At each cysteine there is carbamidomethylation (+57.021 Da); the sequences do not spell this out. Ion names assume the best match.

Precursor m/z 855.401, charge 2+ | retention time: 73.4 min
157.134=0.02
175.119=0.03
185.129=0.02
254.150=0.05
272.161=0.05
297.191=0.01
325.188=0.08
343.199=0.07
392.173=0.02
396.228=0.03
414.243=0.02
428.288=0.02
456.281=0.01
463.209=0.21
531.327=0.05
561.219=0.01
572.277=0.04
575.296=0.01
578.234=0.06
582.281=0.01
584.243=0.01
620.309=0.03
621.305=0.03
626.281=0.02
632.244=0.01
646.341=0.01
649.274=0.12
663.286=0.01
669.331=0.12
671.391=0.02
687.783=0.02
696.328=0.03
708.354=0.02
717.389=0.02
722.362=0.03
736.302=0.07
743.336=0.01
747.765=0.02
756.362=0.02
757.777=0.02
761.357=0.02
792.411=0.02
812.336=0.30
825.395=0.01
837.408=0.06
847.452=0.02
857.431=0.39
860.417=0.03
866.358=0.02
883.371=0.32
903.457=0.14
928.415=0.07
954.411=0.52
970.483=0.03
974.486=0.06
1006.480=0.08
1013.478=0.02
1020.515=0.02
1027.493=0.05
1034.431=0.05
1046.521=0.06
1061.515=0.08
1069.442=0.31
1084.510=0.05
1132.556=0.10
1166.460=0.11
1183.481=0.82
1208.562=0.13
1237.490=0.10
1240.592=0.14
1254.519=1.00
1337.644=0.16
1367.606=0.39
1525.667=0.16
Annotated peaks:
mz,ion
1254.519,y12
1183.481,y11
954.411,y9
1367.606,y13
883.371,y8
1069.442,y10
812.336,y7
463.209,y4
1525.667,y15
649.274,y6
1166.460,y11-NH3
1237.490,y12-NH3
1132.556,b12
325.188,b4-H2O
343.199,b4
578.234,y5
272.161,b3
254.150,b3-H2O
175.119,y1
185.129,b2
157.134,a2
428.288,a5
866.358,y8-NH3
392.173,y3
632.244,y6-NH3
456.281,b5
Possible peptides:
#1 AISALANDAAYADAGCR | high, 99%
Modified residues: only the fixed ones
Explained intensity: 67%
Bond coverage: 14 of 16
Protein match: DNA helicase (BN1205_070150, A0A125YPL0)
Organism: Toxoplasma gondii

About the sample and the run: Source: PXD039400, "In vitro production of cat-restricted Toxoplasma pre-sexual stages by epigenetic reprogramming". Organisms in this study: Homo sapiens and Toxoplasma gondii RH. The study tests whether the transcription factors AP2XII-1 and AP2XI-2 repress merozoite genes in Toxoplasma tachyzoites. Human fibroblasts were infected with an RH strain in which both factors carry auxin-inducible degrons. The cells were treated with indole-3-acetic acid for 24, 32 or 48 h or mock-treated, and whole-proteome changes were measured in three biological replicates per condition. Sample details: strain: RH AP2XII-1 mAID / AP2XI-2 mAID; material: infected human foreskin fibroblast cells; genotype: AP2XII-1 and AP2XI-2 conditional double knockdown (auxin-inducible degron); treatment: indole-3-acetic acid (AP2 depletion); time: 48 h; medium: DMEM with 10% fetal bovine serum. Proteolytic enzyme: trypsin. The instrument was Q Exactive HF.